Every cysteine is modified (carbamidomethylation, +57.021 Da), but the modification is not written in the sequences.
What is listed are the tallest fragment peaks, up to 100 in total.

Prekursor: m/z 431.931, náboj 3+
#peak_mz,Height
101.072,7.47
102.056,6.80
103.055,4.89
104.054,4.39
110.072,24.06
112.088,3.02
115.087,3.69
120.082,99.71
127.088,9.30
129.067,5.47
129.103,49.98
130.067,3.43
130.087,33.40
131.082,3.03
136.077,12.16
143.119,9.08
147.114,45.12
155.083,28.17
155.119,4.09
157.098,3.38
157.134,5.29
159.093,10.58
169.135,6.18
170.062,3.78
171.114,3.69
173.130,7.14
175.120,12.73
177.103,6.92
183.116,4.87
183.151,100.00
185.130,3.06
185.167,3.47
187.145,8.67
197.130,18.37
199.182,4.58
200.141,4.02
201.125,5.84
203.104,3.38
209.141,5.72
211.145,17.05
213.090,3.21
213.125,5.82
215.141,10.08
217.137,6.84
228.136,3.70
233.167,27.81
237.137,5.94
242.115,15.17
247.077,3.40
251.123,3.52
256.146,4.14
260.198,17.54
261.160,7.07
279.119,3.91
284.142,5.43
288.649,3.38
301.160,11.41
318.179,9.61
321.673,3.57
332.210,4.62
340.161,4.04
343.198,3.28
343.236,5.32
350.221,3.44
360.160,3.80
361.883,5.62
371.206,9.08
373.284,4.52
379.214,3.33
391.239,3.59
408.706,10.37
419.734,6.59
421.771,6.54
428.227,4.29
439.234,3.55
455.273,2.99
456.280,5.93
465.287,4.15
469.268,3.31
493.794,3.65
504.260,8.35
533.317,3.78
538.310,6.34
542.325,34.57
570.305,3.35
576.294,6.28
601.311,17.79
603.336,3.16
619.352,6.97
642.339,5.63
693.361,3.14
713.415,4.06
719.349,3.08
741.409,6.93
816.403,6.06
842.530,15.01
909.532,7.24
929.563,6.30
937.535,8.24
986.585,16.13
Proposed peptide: PIPGSPFRVPVK (99%)
Formula: C62H100N16O14
Monoisotopic mass: 1292.7605 Da
Explained intensity: 47%
Backbone bonds with an ion: 6 of 11
Species: Homo sapiens
Residues the ladder does not order: P1-I2, P6-V9, P10-V11
Assigned peaks: 183.151 = a2, 120.082 = Imm-F, 129.103 = y1-H2O, 147.114 = y1, 542.325 = y10++, 130.087 = y1-NH3, 211.145 = b2, 986.585 = y9, 242.115 = internal-PGS, 842.530 = y7, 421.771 = y7++, 929.563 = y8, 456.280 = y8-H2O++, 642.339 = internal-PGSPFR, 361.883 = y10+++, 343.236 = y3, 465.287 = y8++, 533.317 = y10-H2O++, 493.794 = y9++, 112.088 = Imm-R-NH3

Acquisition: The analysed material came from Homo sapiens. Conditions of this sample: material: cell line; strain: IOSE397. Protease for the digest: trypsin. Fragmentation technique: HCD.